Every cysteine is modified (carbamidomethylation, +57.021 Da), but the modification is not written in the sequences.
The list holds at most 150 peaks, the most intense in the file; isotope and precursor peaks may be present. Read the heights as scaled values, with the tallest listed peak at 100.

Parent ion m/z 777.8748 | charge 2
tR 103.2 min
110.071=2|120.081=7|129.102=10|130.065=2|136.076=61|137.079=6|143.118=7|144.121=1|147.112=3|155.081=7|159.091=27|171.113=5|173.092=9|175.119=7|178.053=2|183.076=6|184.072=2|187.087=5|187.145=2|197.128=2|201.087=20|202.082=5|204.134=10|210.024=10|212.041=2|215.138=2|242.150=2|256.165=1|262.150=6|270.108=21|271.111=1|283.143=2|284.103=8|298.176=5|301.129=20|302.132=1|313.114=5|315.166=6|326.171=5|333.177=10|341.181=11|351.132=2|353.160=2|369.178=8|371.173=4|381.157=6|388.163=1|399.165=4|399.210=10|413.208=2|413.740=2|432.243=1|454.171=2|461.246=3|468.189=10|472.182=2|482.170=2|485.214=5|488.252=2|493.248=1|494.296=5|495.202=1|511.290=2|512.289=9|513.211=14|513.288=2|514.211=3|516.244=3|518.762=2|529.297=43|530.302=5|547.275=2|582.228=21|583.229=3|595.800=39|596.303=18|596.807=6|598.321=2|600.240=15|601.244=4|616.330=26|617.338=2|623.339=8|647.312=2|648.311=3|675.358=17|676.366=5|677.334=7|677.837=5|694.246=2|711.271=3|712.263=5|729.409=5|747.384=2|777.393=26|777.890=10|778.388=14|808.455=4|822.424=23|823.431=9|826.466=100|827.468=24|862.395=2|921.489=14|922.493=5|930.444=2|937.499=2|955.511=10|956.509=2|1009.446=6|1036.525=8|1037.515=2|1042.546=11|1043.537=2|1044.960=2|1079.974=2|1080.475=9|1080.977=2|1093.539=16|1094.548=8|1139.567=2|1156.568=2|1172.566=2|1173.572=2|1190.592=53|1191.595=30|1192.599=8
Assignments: y1 +K = 147.112, y2 +G = 204.134, y3 +E = 333.177, y4 +V = 432.243, y5 +P = 529.297, y6 +S = 616.330, y7 +L = 729.409, y8 +P = 826.466, y8^2 = 413.740, y9 +E = 955.511, y10 +S = 1042.546, y11 +N = 1156.568, b3 +[-17.0265]-QTW = 399.165, b4 +N = 513.211, b5 +S = 600.240, y1-H2O = 129.102, y3-H2O = 315.166, y5-H2O = 511.290, y6-H2O = 598.321, y8-H2O = 808.455, y9-H2O = 937.499, y11-NH3 = 1139.567, b3-H2O = 381.157, b4-H2O = 495.202, b5-H2O = 582.228, b6-H2O = 711.271, b6-NH3 = 712.263, a3 = 371.173, a4 = 485.214, internal-PLS = 298.176, internal-PVE = 326.171, internal-WNS = 388.163, internal-PLSPV = 494.296, internal-PLSPVE = 623.339, imm W = 159.091, b4 isotope = 514.211, y5 isotope = 530.302, b5-H2O isotope = 583.229, b5 isotope = 601.244, y6 isotope = 617.338, y8 isotope = 827.468, y9 isotope = 956.509
Shortlist:
  [-17.0265]-QTWNSEPLSPVEGK	almost certain, 99%
Modified residues: cyclisation to pyroglutamate on the N-terminus
Mass error: -0.7 ppm
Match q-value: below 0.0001
Order not shown by the fragments: Q1-W3

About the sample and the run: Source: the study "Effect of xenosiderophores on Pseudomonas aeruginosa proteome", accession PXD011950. The sample analysed here came from Pseudomonas aeruginosa PAO1. Sample details: strain: PAO1; material: cell lysate; medium: iron-starvation medium. Enzymatic digestion was performed using trypsin. Spectra were acquired on Q Exactive.